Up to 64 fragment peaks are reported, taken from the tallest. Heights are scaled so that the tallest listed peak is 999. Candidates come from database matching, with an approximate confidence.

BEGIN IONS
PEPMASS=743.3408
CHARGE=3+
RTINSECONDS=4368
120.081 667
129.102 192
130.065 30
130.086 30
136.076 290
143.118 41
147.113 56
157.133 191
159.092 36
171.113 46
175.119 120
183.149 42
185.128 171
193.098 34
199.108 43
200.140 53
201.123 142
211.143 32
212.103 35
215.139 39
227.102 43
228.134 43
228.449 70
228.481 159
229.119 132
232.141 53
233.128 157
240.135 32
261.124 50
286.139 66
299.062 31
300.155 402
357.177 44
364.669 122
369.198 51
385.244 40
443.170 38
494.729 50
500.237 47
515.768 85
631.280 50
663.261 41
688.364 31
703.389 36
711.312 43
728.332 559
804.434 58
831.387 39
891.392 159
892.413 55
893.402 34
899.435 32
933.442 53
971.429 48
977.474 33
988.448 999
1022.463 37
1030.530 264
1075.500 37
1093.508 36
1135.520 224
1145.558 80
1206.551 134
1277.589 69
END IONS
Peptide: LADLGYGCGTAAFPYPMMHGR, 99%
Modifications: none
Explained intensity: 73%
Cleavages seen: 13 of 20
Protein: UPF0461 protein C5orf24 (C5orf24, Q7Z6I8)
Residues: 151-171
Taxon: Homo sapiens
Residues the ladder does not order: L1-A2, L4-T10
Ion assignments:
120.081,immonium F
136.076,immonium Y
143.118,int LG-CO
157.133,a2
171.113,int LG
175.119,y1
185.128,b2
201.123,int DL-CO
229.119,int DL
232.141,y2
233.128,int PY-CO
261.124,int PY
286.139,int DLG
300.155,b3
357.177,int ADLG
364.669,y6 2+
369.198,y3
494.729,y8 2+
500.237,y4
631.280,y5
711.312,y6-NH3
728.332,y6
891.392,y7
971.429,y8-NH3
988.448,y8
1022.463,b11
1075.500,b12-H2O
1093.508,b12
1135.520,y9
1206.551,y10
1277.589,y11

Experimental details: Sample species: Homo sapiens. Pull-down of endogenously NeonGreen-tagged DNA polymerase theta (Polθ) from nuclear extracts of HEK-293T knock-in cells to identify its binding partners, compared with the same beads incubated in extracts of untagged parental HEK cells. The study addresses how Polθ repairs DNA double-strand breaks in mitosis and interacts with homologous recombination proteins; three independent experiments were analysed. Experimental condition: strain: HEK-293T; material: nuclear extract; extract: mNeonGreen-Trap immunoprecipitation. Digestion enzyme: trypsin. Instrument: Orbitrap Exploris 480 (fragmentation by HCD).